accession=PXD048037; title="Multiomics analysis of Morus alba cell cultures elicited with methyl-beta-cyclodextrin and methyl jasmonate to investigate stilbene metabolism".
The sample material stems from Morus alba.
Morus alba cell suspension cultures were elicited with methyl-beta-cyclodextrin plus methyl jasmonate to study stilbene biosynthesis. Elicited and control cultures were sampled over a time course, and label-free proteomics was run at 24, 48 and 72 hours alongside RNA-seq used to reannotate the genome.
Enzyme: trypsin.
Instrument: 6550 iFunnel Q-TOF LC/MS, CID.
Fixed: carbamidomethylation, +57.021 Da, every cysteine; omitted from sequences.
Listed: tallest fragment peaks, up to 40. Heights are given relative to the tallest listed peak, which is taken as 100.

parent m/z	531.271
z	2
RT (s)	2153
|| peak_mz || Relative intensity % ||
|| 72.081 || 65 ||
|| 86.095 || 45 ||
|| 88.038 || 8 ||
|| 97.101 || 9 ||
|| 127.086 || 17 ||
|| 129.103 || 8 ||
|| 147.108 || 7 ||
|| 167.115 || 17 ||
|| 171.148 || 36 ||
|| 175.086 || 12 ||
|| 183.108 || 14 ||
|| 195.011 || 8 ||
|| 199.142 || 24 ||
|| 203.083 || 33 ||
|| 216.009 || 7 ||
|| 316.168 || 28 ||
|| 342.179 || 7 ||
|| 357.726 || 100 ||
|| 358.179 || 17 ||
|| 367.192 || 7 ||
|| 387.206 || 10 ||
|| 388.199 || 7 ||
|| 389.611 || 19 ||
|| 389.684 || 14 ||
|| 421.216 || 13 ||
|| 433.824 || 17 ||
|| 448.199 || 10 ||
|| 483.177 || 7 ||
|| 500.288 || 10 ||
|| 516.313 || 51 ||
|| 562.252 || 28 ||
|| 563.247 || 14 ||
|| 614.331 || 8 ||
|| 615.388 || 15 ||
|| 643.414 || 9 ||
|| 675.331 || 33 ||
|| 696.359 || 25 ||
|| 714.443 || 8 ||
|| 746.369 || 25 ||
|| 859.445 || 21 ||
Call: AMIALGGGDEK (prob. 0.99)
Elemental formula: C44H76N12O16S
Monoisotopic mass: 1060.5223 Da
Cleavages seen: 5 of 10
Protein: EF-hand domain-containing protein (L484_009269, W9S3W8)
Residues: 134-144
Observed mass: 1060.527 Da
Residues whose order the peaks leave open: A1-M2, G8-K11
Assignments: L/I immonium (86.095); D immonium (88.038); y1-H2O+ (129.103); b2+ (203.083); b3+ (316.168); b4+ (387.206); y9-H2O++ (421.216); y4+ (448.199); b5+ (500.288); y6+ (562.252); b7+ (614.331); y7+ (675.331); y8+ (746.369); y9+ (859.445)